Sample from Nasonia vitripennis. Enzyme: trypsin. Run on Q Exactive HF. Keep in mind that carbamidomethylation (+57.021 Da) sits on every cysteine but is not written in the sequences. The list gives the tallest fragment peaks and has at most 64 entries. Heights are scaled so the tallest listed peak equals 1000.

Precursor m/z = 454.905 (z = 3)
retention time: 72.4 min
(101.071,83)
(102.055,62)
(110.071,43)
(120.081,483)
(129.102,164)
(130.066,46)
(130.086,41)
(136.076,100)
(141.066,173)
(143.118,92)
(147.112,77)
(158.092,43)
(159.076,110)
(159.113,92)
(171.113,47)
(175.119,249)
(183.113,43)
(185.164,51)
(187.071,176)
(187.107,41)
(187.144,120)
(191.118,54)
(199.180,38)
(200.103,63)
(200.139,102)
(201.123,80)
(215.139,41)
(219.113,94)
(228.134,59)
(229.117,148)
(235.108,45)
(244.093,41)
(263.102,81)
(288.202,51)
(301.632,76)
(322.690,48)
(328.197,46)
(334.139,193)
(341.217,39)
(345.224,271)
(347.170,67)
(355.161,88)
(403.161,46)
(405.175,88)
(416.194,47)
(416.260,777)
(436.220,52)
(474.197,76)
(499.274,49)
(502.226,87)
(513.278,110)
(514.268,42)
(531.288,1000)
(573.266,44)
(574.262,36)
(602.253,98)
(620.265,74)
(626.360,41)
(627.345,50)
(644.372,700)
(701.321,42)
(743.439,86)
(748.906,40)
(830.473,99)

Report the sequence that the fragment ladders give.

The precursor has m/z 454.905 and charge 3+, which gives a neutral mass of 1361.693 Da.

Beginning at water plus a proton (19.018), read the y ions from the C-terminus:
y1 175.119: +156.101 = R
y2 288.202: +113.083 = L/I
y3 345.224: +57.022 = G
y4 416.260: +71.036 = A
y5 531.288: +115.028 = D
y6 644.372: +113.084 = L/I
y7 743.439: +99.067 = V
y8 830.473: +87.034 = S
Between the last y ion and the whole peptide (MH+): 532.23 = an unread stretch

Series: b; read from: N-terminus; start: a proton (1.007):
b 187.071: +186.064 = a gap that could be W, or A + D, or E + G
b 334.139: +147.068 = F
b 405.175: +71.036 = A
b 620.265: +215.090 = a gap that could be N + T, or Q + S

Across the two ladders, b 405.175 to the complement of y 830.473: 128.06 = Q

Together the steps give [186.064 Da]FAQSVLDAGLR, with each open stretch written as its mass. L is written for L/I.

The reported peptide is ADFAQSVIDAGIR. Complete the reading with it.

186.064 = AD (calculated 186.064)
Peptide mass: 1361.694 Da (calculated).

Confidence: almost certain, 99%
Peak labels: 175.119 y1 +R, 288.202 y2 +I, 345.224 y3 +G, 416.260 y4 +A, 531.288 y5 +D, 644.372 y6 +I, 322.690 y6²⁺, 743.439 y7 +V, 830.473 y8 +S, 187.071 b2 +AD, 334.139 b3 +F, 405.175 b4 +A, 620.265 b6 +QS, 158.092 y1-NH3, 328.197 y3-NH3, 513.278 y5-H2O, 626.360 y6-H2O, 627.345 y6-NH3, 602.253 b6-H2O, 701.321 b7-H2O, 159.076 a2, 143.118 GI-CO internal, 159.113 SV-CO internal, 171.113 GI internal, 187.107 SV internal, 191.118 FA-CO internal, 200.103 AQ internal, 201.123 ID-CO internal, 219.113 FA internal, 229.117 ID internal, 235.108 DF-CO internal, 244.093 DAG internal, 263.102 DF internal, 347.170 FAQ internal, 101.071 Q immonium, 120.081 F immonium